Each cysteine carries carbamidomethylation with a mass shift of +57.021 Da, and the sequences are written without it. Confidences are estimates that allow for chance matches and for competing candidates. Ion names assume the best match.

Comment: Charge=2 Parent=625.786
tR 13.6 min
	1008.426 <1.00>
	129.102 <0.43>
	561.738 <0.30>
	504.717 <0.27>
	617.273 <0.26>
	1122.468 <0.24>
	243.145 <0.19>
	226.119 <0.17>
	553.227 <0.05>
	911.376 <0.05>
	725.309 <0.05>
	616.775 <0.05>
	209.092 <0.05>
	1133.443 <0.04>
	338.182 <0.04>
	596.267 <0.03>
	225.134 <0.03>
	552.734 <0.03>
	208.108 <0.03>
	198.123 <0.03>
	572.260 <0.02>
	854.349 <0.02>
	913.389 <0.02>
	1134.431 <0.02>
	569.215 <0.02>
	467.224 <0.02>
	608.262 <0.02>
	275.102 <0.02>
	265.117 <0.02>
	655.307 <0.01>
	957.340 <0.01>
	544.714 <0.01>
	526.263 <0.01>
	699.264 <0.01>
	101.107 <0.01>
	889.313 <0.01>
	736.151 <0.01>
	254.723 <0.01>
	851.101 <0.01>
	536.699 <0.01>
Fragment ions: a1 at 101.11, b2-H2O at 225.13, b2-NH3 at 226.12, b2 at 243.15, y2 at 338.18, y3 at 467.22, y8^2 at 504.72, b5 at 526.26, y9-H2O^2 at 552.73, y9-NH3^2 at 553.23, y9^2 at 561.74, y4 at 596.27, precursor-H2O^2 at 616.78, precursor-NH3^2 at 617.27, b6 at 655.31, y5 at 725.31, y6 at 854.35, y7 at 911.38, b8 at 913.39, y8 at 1008.43, y9 at 1122.47
Call: KNPGEEEEYR
Certainty: 0.99
Also possible: none found
PTMs: none
Molecular formula: C52H79N15O21
Monoisotopic mass: 1249.5575 Da
Share of listed intensity explained: 78%
Neutral mass: 1249.557 Da
Order not shown by the fragments: Y9-R10

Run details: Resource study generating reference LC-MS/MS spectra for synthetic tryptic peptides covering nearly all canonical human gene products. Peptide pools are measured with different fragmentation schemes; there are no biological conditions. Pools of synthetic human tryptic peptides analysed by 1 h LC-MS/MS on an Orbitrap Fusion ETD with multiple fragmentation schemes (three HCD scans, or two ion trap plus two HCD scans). Conditions of this sample: run type: standard. Fragmentation: HCD. Origin: chemical peptide synthesis.